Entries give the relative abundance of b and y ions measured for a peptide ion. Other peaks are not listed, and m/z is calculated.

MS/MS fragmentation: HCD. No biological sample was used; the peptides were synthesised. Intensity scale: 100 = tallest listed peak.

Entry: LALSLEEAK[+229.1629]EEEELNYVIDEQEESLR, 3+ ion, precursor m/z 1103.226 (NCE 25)
175.119 20 y1
185.128 44 b2
288.203 8 y2
298.213 15 b3
375.235 22 y3
385.245 24 b4
498.329 7 b5
504.278 17 y4
592.858 10 b9^2+
627.371 8 b6
633.320 18 y5
657.379 10 b10^2+
721.901 11 b11^2+
756.414 7 b7
761.379 27 y6
786.422 14 b12^2+
827.451 6 b8
850.943 33 b13^2+
890.421 55 y7
907.485 7 b14^2+
964.507 13 b15^2+
1005.448 100 y8
1046.038 30 b16^2+
1095.573 5 b17^2+

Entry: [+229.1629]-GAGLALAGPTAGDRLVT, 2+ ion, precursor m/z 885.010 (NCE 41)
219.134 2 y2
287.192 33 b1
358.229 27 b2
415.250 61 b3
488.319 48 y4
528.334 67 b4
599.371 100 b5
603.346 3 y5
660.367 4 y6
712.456 57 b6
719.404 24 b14^2+
731.405 7 y7
775.946 4 b15^2+
783.493 42 b7
825.480 5 b16^2+
832.452 2 y8
840.514 30 b8
929.505 6 y9
986.527 15 y10
1038.615 4 b10
1057.564 14 y11
1109.652 2 b11
1166.673 1 b12
1170.648 9 y12
1241.685 8 y13
1281.700 3 b13
1354.769 2 y14
1411.790 4 y15
1482.828 2 y16
1550.885 2 b15

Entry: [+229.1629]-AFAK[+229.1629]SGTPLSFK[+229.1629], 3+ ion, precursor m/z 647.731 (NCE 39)
301.207 46 b1
376.276 52 y1
410.760 8 y5^2+
438.789 22 b4^2+
448.276 26 b2
482.305 20 b5^2+
510.816 40 b6^2+
519.313 22 b3
523.344 32 y2
561.340 100 b7^2+
609.866 4 b8^2+
610.376 80 y3
666.408 28 b9^2+
709.924 26 b10^2+
711.940 10 y9^2+
723.460 20 y4
747.458 16 y10^2+
783.458 6 b11^2+
820.513 90 y5
820.992 28 y11^2+
876.571 6 b4
921.561 8 y6
978.582 10 y7
1020.624 6 b6
1065.614 14 y8
1121.672 10 b7

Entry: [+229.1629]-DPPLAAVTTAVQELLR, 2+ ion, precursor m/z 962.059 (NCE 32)
175.119 8 y1
288.203 1 y2
345.197 100 b1
401.287 5 y3
442.250 7 b2
539.303 3 b3
652.387 7 b4
658.388 2 y5
723.424 7 b5
741.438 3 y14^2+
757.457 2 y6
789.964 84 y15^2+
794.461 6 b6
828.494 2 y7
893.529 6 b7
929.541 5 y8
994.577 2 b8
1030.589 10 y9
1095.625 1 b9
1129.658 7 y10
1166.662 3 b10
1200.695 10 y11
1265.730 3 b11
1271.732 11 y12
1384.816 3 y13
1393.789 1 b12
1481.869 14 y14
1522.831 2 b13
1578.921 64 y15
1635.916 1 b14
1749.000 2 b15

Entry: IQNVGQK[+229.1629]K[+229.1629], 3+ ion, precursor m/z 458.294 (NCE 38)
242.150 21 b2
356.193 8 b3
367.270 11 y2^2+
376.276 14 y1
431.300 11 y3^2+
459.810 85 y4^2+
509.345 34 y5^2+
566.366 100 y6^2+
630.395 14 y7^2+
733.534 3 y2
918.614 3 y4

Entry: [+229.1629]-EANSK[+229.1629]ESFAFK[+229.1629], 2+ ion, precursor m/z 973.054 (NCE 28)
359.213 39 b1
376.276 100 y1
430.250 19 b2
523.344 48 y2
544.293 20 b3
559.316 8 b6^2+
594.381 33 y3
602.832 7 b7^2+
631.325 10 b4
657.895 10 y7^2+
676.367 13 b8^2+
701.411 11 y8^2+
711.885 20 b9^2+
741.450 20 y4
758.432 14 y9^2+
785.419 17 b10^2+
793.951 72 y10^2+
828.482 54 y5
957.524 30 y6
988.583 24 b5
1117.625 47 b6
1204.657 22 b7
1314.782 11 y7
1351.726 32 b8
1401.814 13 y8
1422.763 39 b9
1515.857 14 y9
1569.831 28 b10
1586.894 20 y10

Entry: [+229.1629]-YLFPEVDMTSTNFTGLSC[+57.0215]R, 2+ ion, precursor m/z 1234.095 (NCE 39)
175.119 7 y1
335.150 4 y2
393.234 100 b1
422.182 6 y3
506.318 98 b2
592.287 7 y5
653.386 53 b3
693.335 5 y6
750.439 2 b4
840.403 4 y7
879.481 10 b5
954.446 5 y8
978.550 3 b6
1093.577 7 b7
1142.526 6 y10
1224.617 3 b8
1243.574 6 y11
1374.614 26 y12
1489.641 7 y13
1588.709 6 y14
1814.805 10 y16

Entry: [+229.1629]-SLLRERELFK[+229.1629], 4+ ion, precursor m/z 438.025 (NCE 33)
262.176 6 y2^2+
317.202 13 b1
328.877 8 b6^3+
350.239 11 b4^2+
371.891 17 b7^3+
376.276 100 y1
409.585 4 b8^3+
414.761 5 b5^2+
430.286 40 b2
458.608 3 b9^3+
461.290 8 y5^2+
478.299 3 y9^3+
523.344 61 y2
525.811 20 y6^2+
543.370 5 b3
636.428 12 y3
687.409 2 b9^2+
765.471 4 y4

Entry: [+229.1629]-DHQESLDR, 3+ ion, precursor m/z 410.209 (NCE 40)
175.119 100 y1
241.632 14 b2^2+
290.146 13 y2
305.661 12 b3^2+
345.197 81 b1
403.230 10 y3
482.256 44 b2
490.262 30 y4
619.305 18 y5
747.363 4 y6

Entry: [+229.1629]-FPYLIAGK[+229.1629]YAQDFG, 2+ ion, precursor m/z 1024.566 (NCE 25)
377.239 82 b1
466.193 2 y4
474.291 2 b2
637.355 5 b3
674.923 10 b8^2+
700.294 2 y6
750.439 13 b4
756.455 9 b9^2+
791.974 13 b10^2+
836.451 17 y13^2+
856.003 21 b11^2+
863.523 15 b5
913.516 100 b12^2+
934.560 11 b6
987.050 24 b13^2+
991.581 2 b7
1057.552 2 y7
1114.573 11 y8
1185.610 15 y9
1298.694 7 y10
1348.839 1 b8
1411.778 2 y11
1671.894 16 y13

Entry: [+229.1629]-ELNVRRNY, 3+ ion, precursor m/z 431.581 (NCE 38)
182.081 7 y1
354.201 2 y5^2+
359.213 100 b1
421.258 11 b5^2+
452.225 9 y3
467.764 13 y7^2+
472.297 44 b2
499.309 4 b6^2+
586.340 24 b3
685.408 4 b4

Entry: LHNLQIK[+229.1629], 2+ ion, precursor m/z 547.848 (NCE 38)
251.150 100 b2
365.193 35 b3
376.276 79 y1
478.277 9 b4
489.360 46 y2
491.306 15 y6^2+
617.418 32 y3
730.502 35 y4
844.545 48 y5

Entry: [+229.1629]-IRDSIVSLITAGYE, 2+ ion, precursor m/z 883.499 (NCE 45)
148.060 21 y1
311.124 19 y2
343.254 11 b1
368.145 3 y3
499.355 10 b2
500.803 100 b7^2+
557.345 43 b8^2+
613.887 7 b9^2+
614.382 15 b3
664.411 2 b10^2+
701.414 8 b4
728.440 2 b12^2+
814.498 14 b5
913.567 10 b6
1000.599 33 b7
1113.683 18 b8
1226.767 2 b9

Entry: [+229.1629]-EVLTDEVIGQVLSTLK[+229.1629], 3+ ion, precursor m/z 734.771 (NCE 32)
376.276 59 y1
489.360 35 y2
571.365 5 b3
590.407 33 y3
672.413 9 b4
677.440 60 y4
787.440 13 b5
790.524 69 y5
889.592 14 y6
916.482 48 b6
1015.551 100 b7
1074.672 13 y8
1128.635 23 b8
1185.656 14 b9
1313.715 7 b10